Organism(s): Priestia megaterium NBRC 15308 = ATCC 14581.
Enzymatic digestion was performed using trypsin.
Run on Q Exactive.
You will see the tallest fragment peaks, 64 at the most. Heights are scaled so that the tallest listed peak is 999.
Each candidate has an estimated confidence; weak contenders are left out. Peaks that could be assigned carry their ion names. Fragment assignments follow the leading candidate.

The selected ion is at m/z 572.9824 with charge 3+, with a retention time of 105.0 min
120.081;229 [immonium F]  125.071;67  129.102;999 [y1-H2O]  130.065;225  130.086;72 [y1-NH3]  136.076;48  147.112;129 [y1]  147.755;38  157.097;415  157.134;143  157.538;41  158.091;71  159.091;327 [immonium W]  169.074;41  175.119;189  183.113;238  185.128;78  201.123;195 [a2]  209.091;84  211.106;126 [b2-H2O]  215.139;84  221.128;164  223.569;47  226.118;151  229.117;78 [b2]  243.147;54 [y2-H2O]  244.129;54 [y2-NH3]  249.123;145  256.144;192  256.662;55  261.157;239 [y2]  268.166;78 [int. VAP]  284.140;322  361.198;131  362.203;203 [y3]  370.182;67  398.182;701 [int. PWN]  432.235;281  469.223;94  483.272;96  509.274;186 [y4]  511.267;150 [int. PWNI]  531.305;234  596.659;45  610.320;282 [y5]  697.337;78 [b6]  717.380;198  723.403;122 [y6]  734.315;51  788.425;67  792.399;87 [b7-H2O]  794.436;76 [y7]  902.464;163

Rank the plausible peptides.
#1 EVAPWNILAITFTNK [0.99]

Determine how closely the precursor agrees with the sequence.
The theoretical value, m/z 572.9822, yields a relative error of +0.4 ppm.

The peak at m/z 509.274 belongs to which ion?
mz=509.274; ion=y4; description=the last 4 residues (FTNK), charge 1+

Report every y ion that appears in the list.
y1, y2, y3, y4, y5, y6 and y7.